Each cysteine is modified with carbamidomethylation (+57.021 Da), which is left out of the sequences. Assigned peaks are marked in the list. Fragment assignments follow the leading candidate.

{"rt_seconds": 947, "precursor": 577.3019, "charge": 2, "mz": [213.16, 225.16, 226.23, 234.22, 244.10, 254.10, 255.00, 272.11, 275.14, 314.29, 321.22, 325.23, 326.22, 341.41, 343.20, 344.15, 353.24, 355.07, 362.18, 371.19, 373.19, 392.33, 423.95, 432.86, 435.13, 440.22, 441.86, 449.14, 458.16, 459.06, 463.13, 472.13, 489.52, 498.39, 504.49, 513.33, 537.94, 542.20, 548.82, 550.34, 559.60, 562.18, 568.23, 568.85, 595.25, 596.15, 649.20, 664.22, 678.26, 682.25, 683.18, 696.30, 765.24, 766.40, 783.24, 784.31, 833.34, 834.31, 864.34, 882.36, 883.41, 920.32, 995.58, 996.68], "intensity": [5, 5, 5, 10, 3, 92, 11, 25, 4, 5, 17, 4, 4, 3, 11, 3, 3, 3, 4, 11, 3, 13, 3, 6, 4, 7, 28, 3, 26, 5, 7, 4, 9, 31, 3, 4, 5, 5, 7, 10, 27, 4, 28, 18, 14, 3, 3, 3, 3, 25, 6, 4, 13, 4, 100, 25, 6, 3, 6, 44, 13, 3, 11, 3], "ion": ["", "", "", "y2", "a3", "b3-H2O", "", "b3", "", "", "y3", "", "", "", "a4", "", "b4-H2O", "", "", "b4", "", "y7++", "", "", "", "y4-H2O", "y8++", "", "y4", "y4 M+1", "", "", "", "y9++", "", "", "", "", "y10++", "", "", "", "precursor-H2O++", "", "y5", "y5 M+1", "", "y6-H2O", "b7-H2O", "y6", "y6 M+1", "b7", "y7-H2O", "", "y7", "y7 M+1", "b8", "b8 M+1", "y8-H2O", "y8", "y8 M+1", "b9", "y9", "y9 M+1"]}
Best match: GTLVTSHHSSK (confidence 0.99)
Calculated mass: 1152.5887 Da; Intensity explained: 77%; Cleavages seen: 9 of 10

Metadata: Biological source: Bacillus subtilis subsp. subtilis NCIB 3610 = ATCC 6051 = DSM 10. Conditions of this sample: strain: NCIB 3610; material: pellicle biofilm cells; time: 28 h. Protein digestion was performed with trypsin. Fragmentation | HCD. Fragment m/z values are accurate only to about 0.5.